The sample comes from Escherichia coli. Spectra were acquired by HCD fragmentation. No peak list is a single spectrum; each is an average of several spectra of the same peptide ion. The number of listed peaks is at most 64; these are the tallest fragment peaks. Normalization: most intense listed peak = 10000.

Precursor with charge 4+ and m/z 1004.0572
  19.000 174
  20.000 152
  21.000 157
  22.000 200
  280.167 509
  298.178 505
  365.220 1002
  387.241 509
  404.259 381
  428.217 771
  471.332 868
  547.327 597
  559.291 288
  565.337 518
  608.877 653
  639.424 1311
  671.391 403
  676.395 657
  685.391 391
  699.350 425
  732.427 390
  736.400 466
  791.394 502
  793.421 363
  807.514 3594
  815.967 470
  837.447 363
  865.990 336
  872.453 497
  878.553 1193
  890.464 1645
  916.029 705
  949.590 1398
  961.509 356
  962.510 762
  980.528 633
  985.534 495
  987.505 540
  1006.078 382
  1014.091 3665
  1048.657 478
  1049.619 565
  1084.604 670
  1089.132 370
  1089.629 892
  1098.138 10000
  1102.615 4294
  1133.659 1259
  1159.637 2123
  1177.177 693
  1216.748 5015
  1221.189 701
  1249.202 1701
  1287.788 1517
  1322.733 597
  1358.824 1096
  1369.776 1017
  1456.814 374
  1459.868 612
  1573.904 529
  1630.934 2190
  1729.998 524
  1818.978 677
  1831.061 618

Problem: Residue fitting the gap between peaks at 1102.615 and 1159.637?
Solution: The two peaks differ by 57.022; this matches glycine (G), residue mass 57.021.

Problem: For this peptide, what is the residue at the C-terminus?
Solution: Lysine (K).

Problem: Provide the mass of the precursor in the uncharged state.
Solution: 4012.200 Da, from (m/z − 1.00728) × 4.

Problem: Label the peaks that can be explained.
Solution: y4 at 471.33; y6 at 639.42; y8 at 807.51; y8++ at 404.26; y9 at 878.55; y10 at 949.59; y11 at 1048.66; y13 at 1216.75; y13++ at 608.88; y14 at 1287.79; y15 at 1358.82; y16 at 1459.87; y18 at 1630.93; y18++ at 815.97; y19 at 1730.00; y20 at 1831.06; y20++ at 916.03; y22++ at 1014.09; y22+++ at 676.40; y23++ at 1049.62; y24++ at 1098.14; y24+++ at 732.43; y25++ at 1133.66; y26++ at 1177.18; y28++ at 1249.20; y29++ at 1322.73; b8 at 791.39; b9 at 890.46; b11 at 1102.62; b12 at 1159.64; b14 at 1369.78; b14++ at 685.39; b19 at 1818.98; y24-H2O++ at 1089.13; y24-NH3++ at 1089.63; b9-H2O at 872.45; b10-H2O at 985.53; b11-H2O at 1084.60; int PVT-H2O at 280.17; int PVT at 298.18; int PAPV at 365.22; int PAPVTV at 565.34

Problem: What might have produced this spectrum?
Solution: VKTNSSSSVLVGPLFGSSAPAPVTVGNTAAPAVAAPAPAPVKK
Estimated probability: 99%

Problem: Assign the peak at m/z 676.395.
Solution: The m/z 676.395 peak is y22+++, meaning the last 22 residues (PVTVGNTAAPAVAAPAPAPVKK), charge 3+.

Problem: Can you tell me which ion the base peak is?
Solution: At m/z 1098.138: y24++, corresponding to the last 24 residues (PAPVTVGNTAAPAVAAPAPAPVKK), charge 2+.